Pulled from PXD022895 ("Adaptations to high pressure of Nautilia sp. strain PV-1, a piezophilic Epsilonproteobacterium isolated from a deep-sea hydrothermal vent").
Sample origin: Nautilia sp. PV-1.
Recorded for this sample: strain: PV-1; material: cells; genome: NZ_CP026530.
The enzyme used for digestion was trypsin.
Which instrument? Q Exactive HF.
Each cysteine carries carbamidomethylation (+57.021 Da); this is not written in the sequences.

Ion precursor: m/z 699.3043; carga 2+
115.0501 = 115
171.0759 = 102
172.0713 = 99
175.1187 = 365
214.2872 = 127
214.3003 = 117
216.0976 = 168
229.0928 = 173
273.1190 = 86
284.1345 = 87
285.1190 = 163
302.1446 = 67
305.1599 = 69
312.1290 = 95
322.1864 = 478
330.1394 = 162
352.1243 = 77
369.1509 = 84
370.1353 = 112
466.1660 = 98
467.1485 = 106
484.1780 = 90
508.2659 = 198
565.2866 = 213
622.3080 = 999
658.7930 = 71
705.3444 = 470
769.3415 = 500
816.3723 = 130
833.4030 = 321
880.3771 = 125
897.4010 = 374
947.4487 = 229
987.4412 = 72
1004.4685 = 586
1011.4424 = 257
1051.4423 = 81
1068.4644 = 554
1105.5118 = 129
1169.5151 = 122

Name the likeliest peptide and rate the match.
GGNTGNQM(ox)GGWFR
ID confidence: high, 99%

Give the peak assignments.
b2 (115.05) | int. GN (172.07) | y1 (175.12) | int. NT (216.10) | b3 (229.09) | int. GNT (273.12) | a4 (302.14) | y2-NH3 (305.16) | b4-H2O (312.13) | y2 (322.19) | b4 (330.14) | b5-H2O (369.15) | b5-NH3 (370.14) | b6-NH3 (484.18) | y3 (508.27) | y4 (565.29) | y5 (622.31) | y6-CH4SO (705.34) | y6 (769.34) | y7-CH4SO (833.40) | y7-NH3 (880.38) | y7 (897.40) | y8-CH4SO (947.45) | y9-CH4SO (1004.47) | y8 (1011.44) | y9-NH3 (1051.44) | y9 (1068.46) | y10-CH4SO (1105.51) | y10 (1169.52)

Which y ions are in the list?
y1, y2, y3, y4, y5, y6, y7, y8, y9 and y10.

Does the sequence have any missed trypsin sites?
No.

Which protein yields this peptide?
Twin-arginine translocation pathway signal (NAMH_0875, B9L9H0, Nautilia profundicola), residues 148 to 160.